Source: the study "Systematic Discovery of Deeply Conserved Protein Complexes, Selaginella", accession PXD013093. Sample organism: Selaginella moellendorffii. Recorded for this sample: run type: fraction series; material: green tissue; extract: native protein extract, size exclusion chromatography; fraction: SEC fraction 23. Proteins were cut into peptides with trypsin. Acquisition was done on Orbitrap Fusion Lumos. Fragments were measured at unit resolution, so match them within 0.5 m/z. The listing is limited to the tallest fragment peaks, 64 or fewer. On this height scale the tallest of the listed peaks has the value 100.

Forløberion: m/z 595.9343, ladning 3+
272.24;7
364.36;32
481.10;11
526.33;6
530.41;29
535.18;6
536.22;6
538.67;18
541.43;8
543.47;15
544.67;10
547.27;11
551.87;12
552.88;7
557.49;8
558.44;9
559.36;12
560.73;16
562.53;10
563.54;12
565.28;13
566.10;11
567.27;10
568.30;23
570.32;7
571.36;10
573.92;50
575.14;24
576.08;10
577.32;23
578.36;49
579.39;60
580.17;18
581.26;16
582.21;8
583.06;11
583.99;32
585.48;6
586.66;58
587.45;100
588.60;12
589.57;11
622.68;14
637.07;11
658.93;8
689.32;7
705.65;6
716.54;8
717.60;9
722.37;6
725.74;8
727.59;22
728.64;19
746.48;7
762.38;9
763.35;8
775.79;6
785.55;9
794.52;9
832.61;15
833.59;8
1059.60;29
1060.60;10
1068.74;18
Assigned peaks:
* 543.47 = y5
* 272.24 = y5++
* 727.59 = y7 +PS
* 364.36 = y7++
* 1059.60 = b10
* 530.41 = b10++
* 622.68 = b12++ +PS
* 526.33 = y5-NH3
* 716.54 = a7
* 1060.60 = b10 M+1
Suggested sequence: AADDQKDDEAPSPPSSR (0.80)
Precursor neutral mass: 1784.781 Da